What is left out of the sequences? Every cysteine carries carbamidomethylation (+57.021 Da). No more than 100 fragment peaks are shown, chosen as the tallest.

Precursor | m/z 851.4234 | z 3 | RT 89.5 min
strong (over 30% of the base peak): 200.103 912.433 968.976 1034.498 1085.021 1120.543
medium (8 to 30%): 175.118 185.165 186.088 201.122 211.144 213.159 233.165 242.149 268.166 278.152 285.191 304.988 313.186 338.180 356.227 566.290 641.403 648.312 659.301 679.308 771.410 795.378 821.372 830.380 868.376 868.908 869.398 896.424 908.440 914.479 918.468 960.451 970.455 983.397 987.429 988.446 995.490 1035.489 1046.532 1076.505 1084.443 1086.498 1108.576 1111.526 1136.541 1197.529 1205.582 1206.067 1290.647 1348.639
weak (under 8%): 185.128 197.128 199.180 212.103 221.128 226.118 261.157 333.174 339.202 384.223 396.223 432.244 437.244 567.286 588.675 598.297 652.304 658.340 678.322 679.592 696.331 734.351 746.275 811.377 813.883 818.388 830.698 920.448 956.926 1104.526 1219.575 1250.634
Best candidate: AAGLATMISTMRPDIDNIDEYVR, probability 0.99
Monoisotopic mass: 2551.2411 Da
Precursor mass error: +2.9 ppm
Bonds covered: 15 of 22
Matched peaks: y_1 (175.12) | int(LA) (185.13) | b_3 (200.10) | int(IS) (201.12) | int(AGL) (242.15) | a_4 (285.19) | b_4 (313.19) | a_5 (356.23) | b_5 (384.22) | y_3 (437.24) | y_4 (566.29) | b_7-H2O (598.30) | y_13^2 (818.39) | y_14^2 (868.91) | y_7 (908.44) | y_15^2 (912.43) | y_16-NH3^2 (960.45) | y_16^2 (968.98) | y_17^2 (1034.50) | y_18-NH3^2 (1076.51) | y_18^2 (1085.02) | y_19-H2O^2 (1111.53) | y_19^2 (1120.54) | y_9 (1136.54) | y_21^2 (1205.58) | y_11 (1348.64)

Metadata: Peptides were produced with trypsin as the protease. Acquisition: HCD on Q Exactive HF-X.